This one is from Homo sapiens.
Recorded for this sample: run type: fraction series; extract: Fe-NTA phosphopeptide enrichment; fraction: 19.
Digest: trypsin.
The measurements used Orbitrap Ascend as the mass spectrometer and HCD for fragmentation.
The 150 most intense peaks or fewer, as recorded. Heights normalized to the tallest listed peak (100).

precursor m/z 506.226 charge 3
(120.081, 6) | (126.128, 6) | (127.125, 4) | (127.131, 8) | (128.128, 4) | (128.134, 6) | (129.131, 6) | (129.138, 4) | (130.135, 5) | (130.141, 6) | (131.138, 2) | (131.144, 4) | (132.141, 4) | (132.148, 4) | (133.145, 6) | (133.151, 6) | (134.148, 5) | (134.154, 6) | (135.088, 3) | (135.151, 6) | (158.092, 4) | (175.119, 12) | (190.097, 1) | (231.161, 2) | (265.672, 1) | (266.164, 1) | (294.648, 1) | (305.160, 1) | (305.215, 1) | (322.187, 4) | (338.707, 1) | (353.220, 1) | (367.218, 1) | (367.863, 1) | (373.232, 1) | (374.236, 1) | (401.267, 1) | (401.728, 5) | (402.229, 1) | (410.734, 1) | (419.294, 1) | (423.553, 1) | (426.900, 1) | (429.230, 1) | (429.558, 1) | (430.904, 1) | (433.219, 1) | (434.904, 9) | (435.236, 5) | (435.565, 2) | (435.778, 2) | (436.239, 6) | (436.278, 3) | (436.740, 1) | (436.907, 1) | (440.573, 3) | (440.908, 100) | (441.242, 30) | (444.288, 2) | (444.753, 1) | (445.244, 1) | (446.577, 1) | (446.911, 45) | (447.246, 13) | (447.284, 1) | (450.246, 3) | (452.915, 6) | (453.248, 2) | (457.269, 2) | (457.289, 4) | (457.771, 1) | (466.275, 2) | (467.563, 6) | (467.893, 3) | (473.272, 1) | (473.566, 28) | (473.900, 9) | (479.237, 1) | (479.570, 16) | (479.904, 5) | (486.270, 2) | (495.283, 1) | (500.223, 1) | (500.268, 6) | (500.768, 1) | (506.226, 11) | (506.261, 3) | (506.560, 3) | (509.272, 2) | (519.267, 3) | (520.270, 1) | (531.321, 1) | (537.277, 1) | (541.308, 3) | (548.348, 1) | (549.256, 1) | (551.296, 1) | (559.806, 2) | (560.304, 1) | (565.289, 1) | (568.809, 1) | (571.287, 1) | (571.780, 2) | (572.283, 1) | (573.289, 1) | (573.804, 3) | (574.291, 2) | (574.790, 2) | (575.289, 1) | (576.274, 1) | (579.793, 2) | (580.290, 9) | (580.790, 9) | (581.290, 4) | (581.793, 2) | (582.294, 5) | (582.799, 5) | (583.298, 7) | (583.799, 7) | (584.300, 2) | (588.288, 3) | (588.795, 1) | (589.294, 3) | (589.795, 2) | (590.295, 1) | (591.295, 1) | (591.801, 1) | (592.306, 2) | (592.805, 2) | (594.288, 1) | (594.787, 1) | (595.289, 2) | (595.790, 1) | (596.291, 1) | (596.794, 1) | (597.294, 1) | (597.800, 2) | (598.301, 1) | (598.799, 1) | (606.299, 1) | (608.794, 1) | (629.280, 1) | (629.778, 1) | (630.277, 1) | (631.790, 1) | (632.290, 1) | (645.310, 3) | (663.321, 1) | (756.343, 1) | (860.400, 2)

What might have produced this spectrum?
(+304.21)-RSQGS(+79.97)S(+79.97)QFR
Confidence: confident, 99%

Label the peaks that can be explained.
120.081 imm(F) | 126.128 tag reporter | 127.125 tag reporter | 127.131 tag reporter | 128.128 tag reporter | 128.134 tag reporter | 129.131 tag reporter | 129.138 tag reporter | 130.135 tag reporter | 130.141 tag reporter | 131.138 tag reporter | 131.144 tag reporter | 132.141 tag reporter | 132.148 tag reporter | 133.145 tag reporter | 133.151 tag reporter | 134.148 tag reporter | 134.154 tag reporter | 135.151 tag reporter | 158.092 y1-NH3 | 175.119 y1 | 231.161 b1(2+) | 265.672 b2-H2O(2+) | 266.164 b2-NH3(2+) | 305.160 y2-NH3 | 305.215 intact tag | 322.187 y2 | 338.707 b3(2+) | 367.218 b4(2+) | 401.728 b5-H3PO4(2+) | 402.229 b5-H3PO4(2+) M+1 | 433.219 y3-NH3 | 450.246 y3 | 473.566 precursor-H3PO4(3+) | 473.900 precursor-H3PO4(3+) M+1 | 500.223 precursor-H2O(3+) | 506.226 precursor(3+) | 506.560 precursor(3+) M+1 | 519.267 y4-H3PO4 | 520.270 y4-H3PO4 M+1 | 531.321 b2-NH3 | 548.348 b2 | 549.256 b7-H3PO4(2+)